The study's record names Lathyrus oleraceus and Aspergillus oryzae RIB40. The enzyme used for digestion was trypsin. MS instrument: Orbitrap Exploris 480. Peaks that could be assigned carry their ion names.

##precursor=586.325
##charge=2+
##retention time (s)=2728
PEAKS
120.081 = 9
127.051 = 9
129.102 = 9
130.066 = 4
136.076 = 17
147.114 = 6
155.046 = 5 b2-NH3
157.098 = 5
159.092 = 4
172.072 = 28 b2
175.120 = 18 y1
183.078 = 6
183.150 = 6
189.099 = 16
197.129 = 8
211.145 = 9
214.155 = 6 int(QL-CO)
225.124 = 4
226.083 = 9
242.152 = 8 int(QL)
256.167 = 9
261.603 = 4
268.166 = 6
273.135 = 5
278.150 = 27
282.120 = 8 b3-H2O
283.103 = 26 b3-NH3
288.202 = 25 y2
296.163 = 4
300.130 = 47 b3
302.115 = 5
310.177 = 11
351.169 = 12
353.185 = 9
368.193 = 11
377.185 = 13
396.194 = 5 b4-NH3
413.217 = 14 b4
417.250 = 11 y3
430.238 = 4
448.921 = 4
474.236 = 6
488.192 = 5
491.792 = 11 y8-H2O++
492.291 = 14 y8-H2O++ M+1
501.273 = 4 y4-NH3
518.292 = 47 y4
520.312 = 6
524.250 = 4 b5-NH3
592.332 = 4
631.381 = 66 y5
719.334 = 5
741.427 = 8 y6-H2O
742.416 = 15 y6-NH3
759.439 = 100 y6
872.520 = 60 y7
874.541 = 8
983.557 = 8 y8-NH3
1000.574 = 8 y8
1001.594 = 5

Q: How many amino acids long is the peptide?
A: The peptide is 10 residues long.

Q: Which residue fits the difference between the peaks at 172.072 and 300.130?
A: Between the peaks lies a gap of 128.058, matching glutamine (Q), for which the residue mass is 128.059.

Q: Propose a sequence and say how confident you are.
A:
  GNQLQITEIR (99%)

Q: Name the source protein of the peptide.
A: SspA (sspA, C5H8J4, Aspergillus oryzae), residues 141 to 150.